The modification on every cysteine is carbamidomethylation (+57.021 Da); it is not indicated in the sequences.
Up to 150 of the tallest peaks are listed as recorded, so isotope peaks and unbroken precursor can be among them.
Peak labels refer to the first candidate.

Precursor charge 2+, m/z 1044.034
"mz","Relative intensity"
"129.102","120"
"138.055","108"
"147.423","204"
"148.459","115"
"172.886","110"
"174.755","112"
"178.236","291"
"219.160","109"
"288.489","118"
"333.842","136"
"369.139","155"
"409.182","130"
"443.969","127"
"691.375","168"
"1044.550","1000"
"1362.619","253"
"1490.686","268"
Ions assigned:
1362.619  y13
1490.686  y14
129.102  y1-18
Suggested sequence: KLELLQAQSQDTTDSGPQK (confidence 0.60)

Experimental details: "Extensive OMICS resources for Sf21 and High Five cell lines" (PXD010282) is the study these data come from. The study covers Spodoptera frugiperda and Trichoplusia ni. Sample conditions: strain: High Five; material: cells; extract: tryptic peptides, high pH reversed-phase prefractionated; method: MaxQuant Andromeda peak list, HCD FTMS. Protease: trypsin. Fragments with a clear isotope pattern were recalculated as singly charged ions.